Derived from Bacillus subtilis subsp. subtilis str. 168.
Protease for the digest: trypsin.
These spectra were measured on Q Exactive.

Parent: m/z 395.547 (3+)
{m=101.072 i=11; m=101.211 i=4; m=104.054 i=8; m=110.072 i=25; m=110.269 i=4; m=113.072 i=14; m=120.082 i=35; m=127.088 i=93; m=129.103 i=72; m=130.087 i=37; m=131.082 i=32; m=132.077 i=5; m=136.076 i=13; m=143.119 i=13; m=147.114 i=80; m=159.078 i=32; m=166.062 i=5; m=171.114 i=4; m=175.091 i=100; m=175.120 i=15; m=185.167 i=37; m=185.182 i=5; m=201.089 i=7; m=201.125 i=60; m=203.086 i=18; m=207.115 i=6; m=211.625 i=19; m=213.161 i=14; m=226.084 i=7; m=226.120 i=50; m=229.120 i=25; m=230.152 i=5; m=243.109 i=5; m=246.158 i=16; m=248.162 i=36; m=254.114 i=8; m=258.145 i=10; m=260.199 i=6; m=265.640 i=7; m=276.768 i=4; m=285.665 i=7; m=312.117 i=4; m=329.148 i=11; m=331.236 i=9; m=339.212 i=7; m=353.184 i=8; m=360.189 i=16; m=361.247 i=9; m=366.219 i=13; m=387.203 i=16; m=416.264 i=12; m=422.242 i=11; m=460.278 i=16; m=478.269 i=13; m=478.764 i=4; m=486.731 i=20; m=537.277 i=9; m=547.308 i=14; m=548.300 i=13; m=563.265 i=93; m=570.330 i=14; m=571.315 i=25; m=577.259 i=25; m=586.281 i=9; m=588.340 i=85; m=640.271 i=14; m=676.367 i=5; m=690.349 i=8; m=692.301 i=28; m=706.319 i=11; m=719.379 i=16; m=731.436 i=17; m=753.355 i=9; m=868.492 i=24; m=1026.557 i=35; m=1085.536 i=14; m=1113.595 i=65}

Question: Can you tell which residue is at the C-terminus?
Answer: The residue is lysine (K).

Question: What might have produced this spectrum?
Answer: ASASHDAAIITK (confidence 0.99)

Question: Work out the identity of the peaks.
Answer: 147.114: y1, 129.103: y1-H2O, 1113.595: y11, 130.087: y1-NH3, 248.162: y2, 1026.557: y10, 131.082: a2, 159.078: b2, 110.072: imm(H), 868.492: y8, 731.436: y7, 640.271: b7, 366.219: y7++, 548.300: y11-H2O++, 478.269: y9++, 361.247: y3, 230.152: y2-H2O

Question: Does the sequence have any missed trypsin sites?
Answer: No, none.

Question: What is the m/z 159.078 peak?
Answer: m/z 159.078 is b2: the first 2 residues (AS), charge 1+.

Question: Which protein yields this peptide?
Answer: Putative N-acetylmuramoyl-L-alanine amidase YrvJ (yrvJ, O32041), residues 195 to 206.

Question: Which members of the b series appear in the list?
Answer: b2 and b7.